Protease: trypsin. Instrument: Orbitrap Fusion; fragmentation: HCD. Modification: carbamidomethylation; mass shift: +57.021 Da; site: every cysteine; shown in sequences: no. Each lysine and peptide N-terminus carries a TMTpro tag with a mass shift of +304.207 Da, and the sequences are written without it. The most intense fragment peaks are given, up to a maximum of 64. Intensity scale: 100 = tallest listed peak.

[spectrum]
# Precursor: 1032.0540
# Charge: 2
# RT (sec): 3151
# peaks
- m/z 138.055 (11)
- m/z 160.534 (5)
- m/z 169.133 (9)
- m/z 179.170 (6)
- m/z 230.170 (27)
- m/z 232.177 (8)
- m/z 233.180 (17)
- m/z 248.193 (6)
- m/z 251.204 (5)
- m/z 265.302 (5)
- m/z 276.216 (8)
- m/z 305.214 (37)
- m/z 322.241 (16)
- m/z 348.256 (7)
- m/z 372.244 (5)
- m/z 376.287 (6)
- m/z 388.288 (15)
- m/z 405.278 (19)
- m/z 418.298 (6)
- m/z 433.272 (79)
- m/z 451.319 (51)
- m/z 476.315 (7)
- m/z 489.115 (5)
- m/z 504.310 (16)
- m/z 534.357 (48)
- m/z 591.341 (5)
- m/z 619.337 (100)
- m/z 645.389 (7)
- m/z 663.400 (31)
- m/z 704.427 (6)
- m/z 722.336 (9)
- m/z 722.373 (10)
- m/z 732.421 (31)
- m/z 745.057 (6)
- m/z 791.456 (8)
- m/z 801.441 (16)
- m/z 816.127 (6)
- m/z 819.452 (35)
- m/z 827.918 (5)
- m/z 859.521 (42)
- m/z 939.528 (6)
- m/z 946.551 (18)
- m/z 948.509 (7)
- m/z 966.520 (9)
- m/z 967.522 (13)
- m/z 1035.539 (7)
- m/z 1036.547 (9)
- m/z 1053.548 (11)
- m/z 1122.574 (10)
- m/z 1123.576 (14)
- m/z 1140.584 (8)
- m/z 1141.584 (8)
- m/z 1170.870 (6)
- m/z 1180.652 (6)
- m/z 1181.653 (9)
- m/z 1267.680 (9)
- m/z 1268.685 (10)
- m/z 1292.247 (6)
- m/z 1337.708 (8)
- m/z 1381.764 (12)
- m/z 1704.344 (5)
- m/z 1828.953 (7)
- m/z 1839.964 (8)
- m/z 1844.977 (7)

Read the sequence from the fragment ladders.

In neutral form, the 2+ precursor at m/z 1032.0540 has a mass of 2062.093 Da.

b-ion series, N-terminus onward, starting at 1.007 (a proton):
b1 433.272: +432.265 = Q with the terminal +304.21
b2 504.310: +71.038 = A
b3 619.337: +115.027 = D
b4 732.421: +113.084 = L/I
b5 819.452: +87.031 = S
b6 966.520: +147.068 = F
b7 1053.548: +87.028 = S
b8 1140.584: +87.036 = S
Step from the final b ion to the whole peptide (MH+ - H2O): 904.51 = a gap, not read here

So far the sequence reads QADLSFSS<gap 904.51>, with masses in place of the unread parts. Read L as L or I.

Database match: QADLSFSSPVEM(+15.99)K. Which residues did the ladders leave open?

PVEM(+15.99)K(+304.21) weighs 904.501, for the gap of 904.51.
Calculated mass 2062.090 Da; observed 2062.093 Da.

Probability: 0.99
Peak identities: 451.32: y1, 433.27: b1, 504.31: b2, 619.34: b3, 732.42: b4, 819.45: b5, 966.52: b6, 1053.55: b7, 1140.58: b8, 534.36: y2-CH4SO, 663.40: y3-CH4SO, 859.52: y5-CH4SO, 946.55: y6-CH4SO, 1180.65: y8-CH4SO, 1267.68: y9-CH4SO, 801.44: b5-H2O, 948.51: b6-H2O, 1035.54: b7-H2O, 1122.57: b8-H2O, 405.28: a1, 476.32: a2, 591.34: a3, 704.43: a4, 791.46: a5, 305.21: tag ion, 1036.55: b7-H2O 13C, 1123.58: b8-H2O 13C, 1141.58: b8 13C, 1268.69: y9-CH4SO 13C